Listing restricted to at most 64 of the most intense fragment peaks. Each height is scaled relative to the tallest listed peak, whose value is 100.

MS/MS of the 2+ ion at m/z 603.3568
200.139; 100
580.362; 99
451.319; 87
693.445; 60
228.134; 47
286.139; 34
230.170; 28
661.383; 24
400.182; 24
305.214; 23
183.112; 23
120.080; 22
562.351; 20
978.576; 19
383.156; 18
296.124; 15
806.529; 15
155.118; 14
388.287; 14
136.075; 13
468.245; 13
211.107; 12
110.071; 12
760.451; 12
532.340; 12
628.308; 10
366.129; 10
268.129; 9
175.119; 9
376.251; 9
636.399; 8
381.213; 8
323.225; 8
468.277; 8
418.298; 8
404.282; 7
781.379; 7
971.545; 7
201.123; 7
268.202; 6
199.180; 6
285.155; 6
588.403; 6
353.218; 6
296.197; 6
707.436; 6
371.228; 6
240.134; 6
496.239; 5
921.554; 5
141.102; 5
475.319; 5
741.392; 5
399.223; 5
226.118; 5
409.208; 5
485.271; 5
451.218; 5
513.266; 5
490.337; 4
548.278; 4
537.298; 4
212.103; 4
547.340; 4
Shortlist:
1) NLGDLLEK[TMTpro] | 0.99
Molecular formula: C47[13C]7H93N11[15N]2O17; Theoretical neutral mass: 1204.6988 Da; Intensity explained: 60%; Cleavages seen: 6 of 7; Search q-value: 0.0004; Taxon: Mus musculus
Fragment annotation: a2 (200.139), b2-NH3 (211.107), b2 (228.134), b3-NH3 (268.129), b3 (285.155), int LGD (286.139), cleaved tag (305.214), b4-NH3 (383.156), int LGDL (399.223), b4 (400.182), y1 (451.319), a5 (485.271), b5-NH3 (496.239), b5 (513.266), y2-H2O (562.351), y2 (580.362), y3 (693.445), y4 (806.529), y5 (921.554), y6 (978.576)

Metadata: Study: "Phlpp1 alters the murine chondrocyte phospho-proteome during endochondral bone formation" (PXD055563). Sampled organism(s): Mus musculus. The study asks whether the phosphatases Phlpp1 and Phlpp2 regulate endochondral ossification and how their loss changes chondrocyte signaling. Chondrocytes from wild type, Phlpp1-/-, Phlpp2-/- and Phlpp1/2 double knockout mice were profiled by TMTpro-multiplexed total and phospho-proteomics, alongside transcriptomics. The protease used was trypsin. Data acquired on Orbitrap Fusion Lumos.